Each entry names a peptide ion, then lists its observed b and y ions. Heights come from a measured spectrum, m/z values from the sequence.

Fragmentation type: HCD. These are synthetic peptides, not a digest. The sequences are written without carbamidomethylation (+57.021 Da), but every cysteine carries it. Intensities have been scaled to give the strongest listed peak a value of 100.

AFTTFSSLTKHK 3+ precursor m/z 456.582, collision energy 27
[147.11, 8] [y1]
[219.11, 26] [b2]
[257.16, 1] [y4 2+]
[284.17, 14] [y2]
[320.16, 4] [b3]
[357.22, 2] [y6 2+]
[400.73, 5] [y7 2+]
[412.27, 3] [y3]
[474.27, 26] [y8 2+]
[513.31, 12] [y4]
[524.79, 29] [y9 2+]
[575.32, 100] [y10 2+]
[611.32, 3] [b11 2+]
[626.40, 5] [y5]
[648.85, 12] [y11 2+]
[713.43, 10] [y6]
[800.46, 24] [y7]
[947.53, 20] [y8]
[1048.58, 3] [y9]

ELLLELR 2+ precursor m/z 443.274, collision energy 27
[175.12, 10] [y1]
[243.13, 31] [b2]
[265.67, 6] [y4 2+]
[288.20, 43] [y2]
[322.21, 13] [y5 2+]
[356.22, 6] [b3]
[417.25, 91] [y3]
[530.33, 100] [y4]
[643.41, 72] [y5]
[756.50, 2] [y6]

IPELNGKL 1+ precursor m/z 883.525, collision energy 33
[211.14, 24] [b2]
[260.20, 14] [y2]
[317.22, 14] [y3]
[340.19, 100] [b3]
[431.26, 38] [y4]
[453.27, 16] [b4]
[544.35, 26] [y5]
[567.31, 26] [b5]
[624.34, 14] [b6]
[752.43, 39] [b7]
[770.44, 76] [y7]

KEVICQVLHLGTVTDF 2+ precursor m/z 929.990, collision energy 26
[166.09, 5] [y1]
[258.14, 12] [b2]
[281.11, 9] [y2]
[357.21, 23] [b3]
[382.16, 15] [y3]
[470.30, 23] [b4]
[481.23, 5] [y4]
[554.30, 11] [b9 2+]
[582.28, 4] [y5]
[610.84, 11] [b10 2+]
[630.33, 8] [b5]
[639.30, 8] [y6]
[689.88, 31] [b12 2+]
[739.41, 47] [b13 2+]
[752.38, 17] [y7]
[758.39, 10] [b6]
[789.94, 32] [b14 2+]
[847.45, 100] [b15 2+]
[857.45, 18] [b7]
[889.44, 26] [y8]
[970.54, 24] [b8]
[1002.53, 15] [y9]
[1101.59, 9] [y10]
[1107.60, 18] [b9]
[1220.68, 19] [b10]
[1277.70, 5] [b11]
[1389.68, 11] [y12]
[1502.77, 5] [y13]

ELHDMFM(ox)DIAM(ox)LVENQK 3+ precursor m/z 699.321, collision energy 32
[147.11, 13] [y1]
[243.13, 3] [b2]
[275.17, 9] [y2]
[365.71, 1] [y6 2+]
[380.19, 13] [b3]
[389.21, 39] [y3]
[439.23, 12] [y7 2+]
[460.69, 14] [b7 2+]
[474.74, 6] [y8 2+]
[495.22, 15] [b4]
[518.20, 41] [b8 2+]
[518.26, 46] [y4]
[574.74, 21] [b9 2+]
[610.26, 23] [b10 2+]
[617.33, 92] [y5]
[626.26, 19] [b5]
[662.32, 5] [y11 2+]
[683.78, 13] [b11 2+]
[730.41, 75] [y6]
[773.33, 34] [b6]
[877.44, 57] [y7]
[920.36, 20] [b7]
[948.48, 90] [y8]
[1035.39, 100] [b8]
[1148.48, 21] [b9]
[1176.59, 4] [y10]
[1219.51, 17] [b10]
[1366.55, 4] [b11]

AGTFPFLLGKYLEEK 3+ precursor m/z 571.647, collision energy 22
[129.07, 7] [b2]
[230.11, 10] [b3]
[276.16, 5] [y2]
[377.18, 2] [b4]
[433.73, 1] [y7 2+]
[490.28, 1] [y8 2+]
[620.35, 3] [y10 2+]
[668.88, 100] [y11 2+]
[681.35, 1] [y5]
[742.41, 31] [y12 2+]
[792.94, 19] [y13 2+]
[821.45, 16] [y14 2+]
[866.46, 2] [y7]